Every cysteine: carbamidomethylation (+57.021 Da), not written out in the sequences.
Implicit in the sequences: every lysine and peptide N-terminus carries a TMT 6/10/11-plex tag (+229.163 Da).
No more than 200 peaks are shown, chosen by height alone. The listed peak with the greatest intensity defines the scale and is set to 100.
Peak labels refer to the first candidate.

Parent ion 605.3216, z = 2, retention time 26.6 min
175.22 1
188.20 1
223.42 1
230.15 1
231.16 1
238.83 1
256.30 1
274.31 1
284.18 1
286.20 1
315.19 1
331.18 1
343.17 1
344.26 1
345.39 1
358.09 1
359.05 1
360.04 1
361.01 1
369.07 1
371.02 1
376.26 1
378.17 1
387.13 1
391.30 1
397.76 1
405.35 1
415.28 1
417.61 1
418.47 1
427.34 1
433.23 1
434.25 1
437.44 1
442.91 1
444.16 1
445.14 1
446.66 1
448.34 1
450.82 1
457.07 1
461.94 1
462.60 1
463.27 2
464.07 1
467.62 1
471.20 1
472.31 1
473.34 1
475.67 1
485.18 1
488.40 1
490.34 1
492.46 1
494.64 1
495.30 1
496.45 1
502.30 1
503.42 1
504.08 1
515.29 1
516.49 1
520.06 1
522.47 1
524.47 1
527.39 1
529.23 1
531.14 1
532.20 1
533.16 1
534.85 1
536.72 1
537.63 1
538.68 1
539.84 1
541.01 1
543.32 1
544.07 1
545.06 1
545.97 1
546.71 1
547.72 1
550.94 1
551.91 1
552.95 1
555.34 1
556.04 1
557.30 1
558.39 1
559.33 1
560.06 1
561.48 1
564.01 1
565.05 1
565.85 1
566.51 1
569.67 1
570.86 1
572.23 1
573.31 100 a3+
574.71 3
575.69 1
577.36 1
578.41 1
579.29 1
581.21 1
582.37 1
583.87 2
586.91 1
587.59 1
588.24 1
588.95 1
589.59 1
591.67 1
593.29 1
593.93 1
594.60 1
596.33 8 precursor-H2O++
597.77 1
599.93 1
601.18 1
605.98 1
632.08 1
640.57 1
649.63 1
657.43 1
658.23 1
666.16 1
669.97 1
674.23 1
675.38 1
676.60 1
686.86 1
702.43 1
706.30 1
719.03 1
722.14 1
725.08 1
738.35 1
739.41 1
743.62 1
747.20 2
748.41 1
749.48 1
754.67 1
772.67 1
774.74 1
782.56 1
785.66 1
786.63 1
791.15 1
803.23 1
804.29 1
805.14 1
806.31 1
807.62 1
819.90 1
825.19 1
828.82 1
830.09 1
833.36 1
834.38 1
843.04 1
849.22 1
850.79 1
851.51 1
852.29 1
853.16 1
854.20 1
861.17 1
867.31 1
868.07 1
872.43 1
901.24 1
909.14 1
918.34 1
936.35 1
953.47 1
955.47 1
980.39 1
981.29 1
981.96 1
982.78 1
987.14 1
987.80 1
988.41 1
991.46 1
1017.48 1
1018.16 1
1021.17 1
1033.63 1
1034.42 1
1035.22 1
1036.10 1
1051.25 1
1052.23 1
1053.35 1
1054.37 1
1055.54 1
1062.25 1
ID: IEETM(ox)SVR (prob. 60%); else another sequence or form (prob. 40%)
Measured neutral mass: 1208.629 Da

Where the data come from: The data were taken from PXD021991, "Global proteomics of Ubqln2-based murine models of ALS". Species in the dataset: Homo sapiens and Mus musculus. Recorded for this sample: material: hippocampus; tmt channels: Ubqln2 knockout and wild type littermates mixed; method: TMT10-plex SPS-MS3, Orbitrap Fusion; fraction: 12. The protease used was trypsin. Fragment ions were generated by CID. The fragment scans are low resolution (about ±0.5 m/z).